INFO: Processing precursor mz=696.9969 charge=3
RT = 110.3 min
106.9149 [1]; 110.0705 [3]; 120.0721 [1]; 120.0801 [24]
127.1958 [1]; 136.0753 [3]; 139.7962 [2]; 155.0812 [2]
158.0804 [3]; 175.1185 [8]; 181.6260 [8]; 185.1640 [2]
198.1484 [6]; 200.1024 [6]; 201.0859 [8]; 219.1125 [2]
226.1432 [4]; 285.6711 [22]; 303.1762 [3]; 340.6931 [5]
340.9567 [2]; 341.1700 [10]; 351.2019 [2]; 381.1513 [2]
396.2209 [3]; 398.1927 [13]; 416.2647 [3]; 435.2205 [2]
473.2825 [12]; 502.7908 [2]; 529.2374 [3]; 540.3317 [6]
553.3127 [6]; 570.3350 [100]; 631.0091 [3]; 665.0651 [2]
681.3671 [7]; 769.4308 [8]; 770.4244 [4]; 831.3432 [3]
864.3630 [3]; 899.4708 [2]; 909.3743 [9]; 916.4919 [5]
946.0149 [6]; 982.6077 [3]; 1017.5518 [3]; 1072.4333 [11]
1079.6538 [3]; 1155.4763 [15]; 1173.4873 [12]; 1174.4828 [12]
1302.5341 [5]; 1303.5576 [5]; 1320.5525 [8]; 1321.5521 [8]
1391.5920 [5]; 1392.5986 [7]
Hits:
#1 LLDGM(+15.99)Q(-17.03)DHYTFAQPGIQR - weak
Fragment annotation:
immonium H	110.0705
immonium F	120.0801
immonium Y	136.0753
internal-PG	155.0812
y1	175.1185
internal-AQ	200.1024
internal-FA	219.1125
y5 2+	285.6711
y2	303.1762
internal-QPGI	396.2209
y3	416.2647
y4	473.2825
y5-NH3	553.3127
y5	570.3350
y6-NH3	681.3671
y7	769.4308
y8-NH3	899.4708
b8	909.3743
y8	916.4919
y9	1017.5518
b9	1072.4333
b10-H2O	1155.4763
b10	1173.4873
b10 M+1	1174.4828
b11-H2O	1302.5341
b11	1320.5525
b11 M+1	1321.5521
b12	1391.5920
b12 M+1	1392.5986

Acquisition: In terms of species, the sample is from Arabidopsis thaliana. Cleaved with trypsin. Instrument: Orbitrap Fusion; fragmentation: HCD.